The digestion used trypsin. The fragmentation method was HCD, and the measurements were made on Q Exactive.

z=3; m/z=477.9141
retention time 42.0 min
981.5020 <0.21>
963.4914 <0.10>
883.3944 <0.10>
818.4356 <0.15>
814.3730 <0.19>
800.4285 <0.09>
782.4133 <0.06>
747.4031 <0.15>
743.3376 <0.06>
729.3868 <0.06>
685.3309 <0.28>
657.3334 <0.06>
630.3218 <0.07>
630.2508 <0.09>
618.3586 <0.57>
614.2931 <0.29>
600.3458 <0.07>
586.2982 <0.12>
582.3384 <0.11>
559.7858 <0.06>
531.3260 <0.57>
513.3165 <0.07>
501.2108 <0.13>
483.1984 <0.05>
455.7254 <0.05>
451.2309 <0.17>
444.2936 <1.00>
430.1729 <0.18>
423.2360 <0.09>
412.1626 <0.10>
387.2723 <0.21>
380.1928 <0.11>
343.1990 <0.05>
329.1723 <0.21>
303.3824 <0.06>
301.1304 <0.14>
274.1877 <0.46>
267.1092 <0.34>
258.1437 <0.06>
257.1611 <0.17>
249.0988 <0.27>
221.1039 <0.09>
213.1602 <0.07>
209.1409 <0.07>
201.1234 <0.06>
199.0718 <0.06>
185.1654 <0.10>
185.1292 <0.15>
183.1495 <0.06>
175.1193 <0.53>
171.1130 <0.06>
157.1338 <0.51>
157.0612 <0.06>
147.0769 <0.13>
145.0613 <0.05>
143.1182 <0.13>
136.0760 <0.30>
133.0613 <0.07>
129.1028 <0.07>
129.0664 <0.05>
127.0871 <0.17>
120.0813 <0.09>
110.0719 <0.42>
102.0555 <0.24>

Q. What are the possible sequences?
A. ALEHYAESSGIVR, probability 99%

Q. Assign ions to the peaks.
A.
ion	m/z
y1	175.1193
y2	274.1877
y3	387.2723
y4	444.2936
y5	531.3260
y6	618.3586
y7	747.4031
y8	818.4356
y9	981.5020
y10^2	559.7858
b2	185.1292
b4	451.2309
b5	614.2931
b6	685.3309
b7	814.3730
y2-17	257.1611
y5-18	513.3165
y6-18	600.3458
y7-18	729.3868
y8-18	800.4285
y9-18	963.4914
b8-18	883.3944
a2	157.1338
a4	423.2360
a5	586.2982
a6	657.3334
int. GI-28	143.1182
int. SG	145.0613
int. GI	171.1130
int. IV-28	185.1654
int. IV	213.1602
int. EH-18	249.0988
int. SGI	258.1437
int. EH	267.1092
int. HY	301.1304
int. LEH	380.1928
int. EHY-18	412.1626
int. EHY	430.1729
int. EHYA	501.2108
imm. E	102.0555
imm. H	110.0719
imm. Y	136.0760

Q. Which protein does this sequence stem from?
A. Energy-converting hydrogenase A subunit O (HNP86_000264, A0A7J9NT42), residues 268 to 280; the same sequence is also encoded elsewhere (other genes: 6).

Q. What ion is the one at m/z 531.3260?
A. m/z 531.3260 is y5: the last 5 residues (SGIVR), charge 1+.

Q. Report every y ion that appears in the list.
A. y1, y2, y3, y4, y5, y6, y7, y8, y9 and y10.

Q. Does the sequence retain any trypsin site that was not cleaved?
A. None.